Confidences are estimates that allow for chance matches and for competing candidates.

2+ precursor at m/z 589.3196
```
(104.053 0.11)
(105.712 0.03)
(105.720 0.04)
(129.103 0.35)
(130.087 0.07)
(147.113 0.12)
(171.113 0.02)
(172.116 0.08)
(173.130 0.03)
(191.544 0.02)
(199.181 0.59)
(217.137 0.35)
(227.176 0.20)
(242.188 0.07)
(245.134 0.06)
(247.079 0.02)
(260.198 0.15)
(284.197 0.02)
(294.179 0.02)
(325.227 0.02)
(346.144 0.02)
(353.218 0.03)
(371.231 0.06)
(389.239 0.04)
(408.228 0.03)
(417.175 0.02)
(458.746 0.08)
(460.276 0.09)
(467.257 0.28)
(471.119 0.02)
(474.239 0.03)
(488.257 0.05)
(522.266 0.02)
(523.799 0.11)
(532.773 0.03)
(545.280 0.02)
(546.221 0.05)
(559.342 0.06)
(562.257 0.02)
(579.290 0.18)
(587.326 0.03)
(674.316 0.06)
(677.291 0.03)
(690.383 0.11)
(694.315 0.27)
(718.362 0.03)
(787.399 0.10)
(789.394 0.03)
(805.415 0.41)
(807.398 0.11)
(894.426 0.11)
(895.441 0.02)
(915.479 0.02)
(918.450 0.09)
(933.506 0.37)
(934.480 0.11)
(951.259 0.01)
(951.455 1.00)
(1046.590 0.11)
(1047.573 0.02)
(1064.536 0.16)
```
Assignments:
* 951.455 = y9
* 199.181 = a2
* 129.103 = y1-H2O
* 694.315 = y6
* 227.176 = b2
* 579.290 = y5
* 1064.536 = y10
* 147.113 = y1
* 807.398 = y7
* 894.426 = y8
* 130.087 = y1-NH3
* 371.231 = b4
* 677.291 = y6-NH3
* 408.228 = y3
* 353.218 = b4-H2O
* 532.773 = y10++
* 789.394 = y7-H2O
* 522.266 = y4
* 294.179 = y2
* 284.197 = b3
* 562.257 = y5-NH3
* 171.113 = internal-LG
Ranking:
1. ILGSIDGNNFK (almost certain)
Modifications: none
Theoretical neutral mass: 1176.6139 Da
Mass error: +9.1 ppm
Explained intensity: 51%
Bonds covered: 10 of 10
Source protein: Aspartate-semialdehyde dehydrogenase (asd, Q6LXG0)
Species: Methanococcus maripaludis
Measured neutral mass: 1176.625 Da
Residues the ladder does not order: none
Probably co-isolated: MLKDMVAEIK [z=2] - b2 245.134, y2 260.198, y3 389.239, y4 460.276, b4 488.257, y5 559.342, y6 690.383, b6 718.362, y7 805.415, b8 918.450, y8 933.506, y9 1046.590

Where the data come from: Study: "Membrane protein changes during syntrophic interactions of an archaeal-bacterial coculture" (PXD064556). Species listed for the study: Nitratidesulfovibrio vulgaris str. Hildenborough and Methanococcus maripaludis S2. Experimental condition: treatment: monoculture; material: whole cells; medium: CCMA medium, anaerobic, 37 °C; time: stationary phase. Peptides were produced with trypsin as the protease. Fragmentation was carried out by HCD, with Orbitrap Exploris 480 as the instrument.